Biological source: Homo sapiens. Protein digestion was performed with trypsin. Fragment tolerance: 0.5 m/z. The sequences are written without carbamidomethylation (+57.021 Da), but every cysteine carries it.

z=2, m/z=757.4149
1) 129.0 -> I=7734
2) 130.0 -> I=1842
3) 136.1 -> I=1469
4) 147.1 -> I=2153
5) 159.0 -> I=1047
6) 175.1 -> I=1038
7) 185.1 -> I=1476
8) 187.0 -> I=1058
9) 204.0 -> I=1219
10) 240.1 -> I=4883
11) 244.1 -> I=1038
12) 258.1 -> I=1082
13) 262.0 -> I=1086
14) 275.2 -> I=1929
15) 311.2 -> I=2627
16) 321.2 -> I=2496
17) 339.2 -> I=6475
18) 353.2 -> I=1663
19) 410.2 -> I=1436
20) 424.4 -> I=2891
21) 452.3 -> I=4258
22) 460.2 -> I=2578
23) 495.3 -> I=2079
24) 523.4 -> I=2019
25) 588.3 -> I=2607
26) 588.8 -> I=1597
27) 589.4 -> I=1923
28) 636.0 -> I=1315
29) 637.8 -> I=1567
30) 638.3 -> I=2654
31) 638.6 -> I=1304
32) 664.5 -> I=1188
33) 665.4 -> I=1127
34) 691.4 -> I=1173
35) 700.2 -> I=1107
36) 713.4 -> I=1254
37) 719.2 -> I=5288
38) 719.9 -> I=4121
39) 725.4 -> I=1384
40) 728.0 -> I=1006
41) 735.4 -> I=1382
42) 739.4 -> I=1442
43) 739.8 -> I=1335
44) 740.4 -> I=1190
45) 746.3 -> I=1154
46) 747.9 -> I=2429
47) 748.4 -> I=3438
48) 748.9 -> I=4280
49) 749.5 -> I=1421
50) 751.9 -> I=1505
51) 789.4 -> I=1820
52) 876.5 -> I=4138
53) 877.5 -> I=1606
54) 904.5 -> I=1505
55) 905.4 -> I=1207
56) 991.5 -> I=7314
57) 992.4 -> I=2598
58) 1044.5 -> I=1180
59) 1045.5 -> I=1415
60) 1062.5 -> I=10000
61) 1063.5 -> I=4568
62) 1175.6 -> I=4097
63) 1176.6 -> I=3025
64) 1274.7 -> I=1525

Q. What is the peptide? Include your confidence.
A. (pyro)-QKVLADSSLEGQKK - secure, 99%

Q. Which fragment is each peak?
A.
147.1  y1
275.2  y2
460.2  y4
789.4  y7
876.5  y8
991.5  y9
1062.5  y10
1175.6  y11
588.3  y11^2
1274.7  y12
637.8  y12^2
240.1  b2
339.2  b3
452.3  b4
523.4  b5
638.3  b6
725.4  b7
129.0  y1-H2O
1044.5  y10-H2O
1045.5  y10-NH3
321.2  b3-H2O
311.2  a3
424.4  a4
495.3  a5
748.9  prec-H2O^2
877.5  y8 M+1
992.4  y9 M+1
1063.5  y10 M+1
1176.6  y11 M+1